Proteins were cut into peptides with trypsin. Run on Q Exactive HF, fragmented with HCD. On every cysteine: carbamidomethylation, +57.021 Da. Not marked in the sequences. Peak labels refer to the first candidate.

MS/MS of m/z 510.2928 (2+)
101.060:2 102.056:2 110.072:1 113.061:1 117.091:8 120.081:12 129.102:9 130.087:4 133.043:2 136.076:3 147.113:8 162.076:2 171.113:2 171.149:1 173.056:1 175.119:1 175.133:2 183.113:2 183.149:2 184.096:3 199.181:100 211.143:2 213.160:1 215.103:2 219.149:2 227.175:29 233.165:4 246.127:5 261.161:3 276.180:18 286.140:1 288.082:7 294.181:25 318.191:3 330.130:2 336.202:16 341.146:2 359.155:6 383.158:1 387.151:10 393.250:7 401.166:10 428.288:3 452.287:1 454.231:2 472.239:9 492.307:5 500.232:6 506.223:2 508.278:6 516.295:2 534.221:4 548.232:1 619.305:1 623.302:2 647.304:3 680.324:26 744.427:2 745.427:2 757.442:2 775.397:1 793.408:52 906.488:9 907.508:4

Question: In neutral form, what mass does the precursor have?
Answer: The expression (m/z − 1.00728) × 2 evaluates to 1018.571 Da.

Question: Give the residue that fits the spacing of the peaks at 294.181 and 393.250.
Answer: The peaks are 99.069 apart, matching valine (V) with residue mass 99.068.

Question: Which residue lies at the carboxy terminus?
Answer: Lysine, i.e. K.

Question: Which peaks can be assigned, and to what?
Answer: imm(F) 120.081 | y1-H2O 129.102 | y1-NH3 130.087 | y1 147.113 | int IG 171.113 | int GD 173.056 | a2 199.181 | int DV 215.103 | b2 227.175 | y4-NH3^2 246.127 | int IGD 286.140 | int GDD 288.082 | y2 294.181 | int DDV 330.130 | int GDDV 387.151 | y3 393.250 | int IGDD 401.166 | y4 508.278 | y5 623.302 | y6 680.324 | y7-H2O 775.397 | y7 793.408 | y8 906.488

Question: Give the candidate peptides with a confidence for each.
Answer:
#1 IIIGDDVFK	secure, 99%

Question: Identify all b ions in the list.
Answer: b2.

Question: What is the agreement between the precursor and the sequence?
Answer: Since the calculated m/z is 510.2922, the error works out to +1.1 ppm.

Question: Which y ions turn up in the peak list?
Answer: y1, y2, y3, y4, y5, y6, y7 and y8.